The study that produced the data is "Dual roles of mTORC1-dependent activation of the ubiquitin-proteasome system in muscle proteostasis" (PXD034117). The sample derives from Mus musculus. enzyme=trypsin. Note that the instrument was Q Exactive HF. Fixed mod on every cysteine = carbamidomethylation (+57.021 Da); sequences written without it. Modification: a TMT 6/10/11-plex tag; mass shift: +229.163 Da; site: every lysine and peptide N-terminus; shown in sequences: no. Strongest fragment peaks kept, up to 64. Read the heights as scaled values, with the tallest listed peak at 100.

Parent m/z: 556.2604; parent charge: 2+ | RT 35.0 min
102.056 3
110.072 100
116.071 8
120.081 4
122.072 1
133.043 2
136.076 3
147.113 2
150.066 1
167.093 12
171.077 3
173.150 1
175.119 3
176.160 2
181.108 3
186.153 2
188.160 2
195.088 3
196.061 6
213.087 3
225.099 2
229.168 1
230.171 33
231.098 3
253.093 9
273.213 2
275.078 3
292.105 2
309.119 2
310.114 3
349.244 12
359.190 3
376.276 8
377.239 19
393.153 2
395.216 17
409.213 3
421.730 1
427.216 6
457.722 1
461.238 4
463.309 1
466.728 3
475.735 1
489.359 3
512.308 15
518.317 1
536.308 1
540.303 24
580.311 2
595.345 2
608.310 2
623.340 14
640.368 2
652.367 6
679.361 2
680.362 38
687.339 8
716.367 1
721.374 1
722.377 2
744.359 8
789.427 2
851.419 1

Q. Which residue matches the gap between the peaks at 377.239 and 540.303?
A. The spacing of 163.064 matches tyrosine (Y), whose residue mass is 163.063.

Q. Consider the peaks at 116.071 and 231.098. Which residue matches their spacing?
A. The separation is 115.027, consistent with aspartate (D) at residue mass 115.027.

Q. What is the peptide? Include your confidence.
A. FYM(+15.99)GHDP - very high, 99%

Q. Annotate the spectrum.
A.
imm H	110.07
y1	116.07
imm F	120.08
imm Y	136.08
internal GH-CO	167.09
internal GH	195.09
y2-H2O	213.09
internal HD-CO	225.10
intact tag	230.17
y2	231.10
internal HD	253.09
internal GHD	310.11
a1	349.24
b1	377.24
a2	512.31
b2	540.30
b3-CH4SO	623.34
b4-CH4SO	680.36
b3	687.34
a4	716.37
b4	744.36

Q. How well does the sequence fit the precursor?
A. The theoretical m/z is 556.2576, which gives an error of +5.0 ppm.

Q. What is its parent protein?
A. NADH dehydrogenase [ubiquinone] 1 alpha subcomplex subunit 6 (Ndufa6, Q9CQZ5), residues 125 to 131.

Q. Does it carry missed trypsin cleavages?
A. Zero missed sites.

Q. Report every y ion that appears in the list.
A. y1 and y2.